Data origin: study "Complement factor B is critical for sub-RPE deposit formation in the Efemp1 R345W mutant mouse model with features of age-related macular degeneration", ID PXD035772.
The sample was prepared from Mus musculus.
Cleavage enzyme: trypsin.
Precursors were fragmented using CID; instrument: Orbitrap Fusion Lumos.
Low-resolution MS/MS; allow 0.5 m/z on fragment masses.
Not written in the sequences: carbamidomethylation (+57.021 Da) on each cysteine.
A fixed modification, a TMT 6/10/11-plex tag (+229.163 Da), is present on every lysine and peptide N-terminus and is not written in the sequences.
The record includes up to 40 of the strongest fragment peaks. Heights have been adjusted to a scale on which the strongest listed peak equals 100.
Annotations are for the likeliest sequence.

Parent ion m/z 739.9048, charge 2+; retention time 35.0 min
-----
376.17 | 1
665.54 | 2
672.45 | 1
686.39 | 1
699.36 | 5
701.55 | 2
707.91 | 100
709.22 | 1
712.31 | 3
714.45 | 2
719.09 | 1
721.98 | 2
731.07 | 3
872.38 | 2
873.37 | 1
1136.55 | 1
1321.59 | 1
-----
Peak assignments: y1 +K 376.17 | b4 714.45 | p-H2O^2 731.07
Rank 1: LNQEM[+15.9949]QNK (90%)
PTMs: oxidation on M5
Molecular formula: C56[13C]8H109N15[15N]2O20S
Calculated monoisotopic mass: 1477.7965 Da
Precursor mass error: -1.0 ppm
Matched intensity: 5%
Protein match: BBSome complex member BBS7 (Bbs7, Q8K2G4)
Taxon: Mus musculus
Residues whose order the peaks leave open: L1-E4, M5-N7